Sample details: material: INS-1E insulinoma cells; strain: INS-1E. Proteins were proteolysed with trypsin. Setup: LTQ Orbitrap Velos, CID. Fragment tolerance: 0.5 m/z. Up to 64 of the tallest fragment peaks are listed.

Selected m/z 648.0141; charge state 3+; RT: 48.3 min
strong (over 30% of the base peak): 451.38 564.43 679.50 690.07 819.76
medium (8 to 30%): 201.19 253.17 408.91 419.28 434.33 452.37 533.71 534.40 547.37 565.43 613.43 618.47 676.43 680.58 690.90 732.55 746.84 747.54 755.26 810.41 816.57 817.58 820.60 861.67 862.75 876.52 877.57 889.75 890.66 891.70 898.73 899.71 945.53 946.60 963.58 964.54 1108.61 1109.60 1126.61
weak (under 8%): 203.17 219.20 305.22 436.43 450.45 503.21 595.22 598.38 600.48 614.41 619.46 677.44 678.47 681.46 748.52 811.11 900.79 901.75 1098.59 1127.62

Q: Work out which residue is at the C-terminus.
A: Lysine [K].

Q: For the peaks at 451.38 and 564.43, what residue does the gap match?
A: The peaks are 113.05 apart, matching leucine or isoleucine (L/I) with residue mass 113.08.

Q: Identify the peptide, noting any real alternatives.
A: (+304.21)-ELEAESYHDIK(+304.21)
Chance of being right: 99%

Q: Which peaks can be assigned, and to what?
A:
y1+: 451.38
y2+: 564.43
y3+: 679.50
y4+: 816.57
y4++: 408.91
y6++: 533.71
y7++: 598.38
y10++: 755.26
b1+: 434.33
b2+: 547.37
b3+: 676.43
b4+: 747.54
b5+: 876.52
b6+: 963.58
b7+: 1126.61
b9++: 690.07
b6-H2O+: 945.53
b7-H2O+: 1108.61
y1+ M+1: 452.37
y2+ M+1: 565.43
b3+ M+1: 677.44
y3+ M+1: 680.58
b4+ M+1: 748.52
y4+ M+1: 817.58
b5+ M+1: 877.57
b6-H2O+ M+1: 946.60
b6+ M+1: 964.54
b7-H2O+ M+1: 1109.60
b7+ M+1: 1127.62